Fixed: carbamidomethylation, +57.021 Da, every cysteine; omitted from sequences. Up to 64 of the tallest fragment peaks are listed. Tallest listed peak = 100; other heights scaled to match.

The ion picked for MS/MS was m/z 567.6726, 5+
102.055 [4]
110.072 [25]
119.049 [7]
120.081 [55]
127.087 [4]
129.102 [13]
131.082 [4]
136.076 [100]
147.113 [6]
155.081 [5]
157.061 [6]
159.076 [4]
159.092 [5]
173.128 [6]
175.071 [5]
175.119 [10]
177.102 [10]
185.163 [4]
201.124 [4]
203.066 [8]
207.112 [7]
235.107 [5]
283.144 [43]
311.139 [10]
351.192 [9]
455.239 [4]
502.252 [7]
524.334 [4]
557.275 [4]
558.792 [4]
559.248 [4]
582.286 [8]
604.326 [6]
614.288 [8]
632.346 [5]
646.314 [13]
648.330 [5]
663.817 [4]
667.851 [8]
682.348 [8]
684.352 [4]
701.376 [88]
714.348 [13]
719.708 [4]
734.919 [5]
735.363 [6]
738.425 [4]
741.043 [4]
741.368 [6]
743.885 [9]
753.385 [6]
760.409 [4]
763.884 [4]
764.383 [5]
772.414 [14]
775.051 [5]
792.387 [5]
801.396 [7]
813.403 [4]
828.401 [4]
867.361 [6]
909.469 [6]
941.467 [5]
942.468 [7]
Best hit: YFSDTGGSDKHLVTVNGM(ox)HAPGLCVR
Certainty: probable
Cleavages seen: 12 of 25
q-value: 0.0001
Protein match: Prostatic spermine-binding protein (Sbp, P15501)
Location: 118-143
Precursor neutral mass: 2833.327 Da
Identified fragments: {"110.072": "Imm-H", "120.081": "Imm-F", "127.087": "int. PG-CO", "131.082": "int. TG-CO", "136.076": "Imm-Y", "155.081": "int. PG", "159.076": "int. TG", "173.128": "int. VT-CO", "175.071": "int. SD-CO", "175.119": "y1", "201.124": "int. VT", "203.066": "int. SD", "207.112": "int. FS-CO", "235.107": "int. FS", "283.144": "a2", "311.139": "b2", "351.192": "y6²⁺", "455.239": "y8²⁺", "557.275": "y10²⁺", "582.286": "y11-CH4SO²⁺", "604.326": "y5", "614.288": "y11²⁺", "663.817": "y12²⁺", "682.348": "y13-CH4SO²⁺", "684.352": "y6-NH3", "701.376": "y6", "714.348": "y13²⁺", "741.043": "y21³⁺", "763.884": "y14²⁺", "764.383": "y14²⁺ M+1", "772.414": "y7", "909.469": "y8"}

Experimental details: The sample material stems from Mus musculus. Sample conditions: genotype: wild type; material: bladder; extract: integral membrane fraction (carbonate-extracted); time: adult. Enzymatic digestion was performed using trypsin.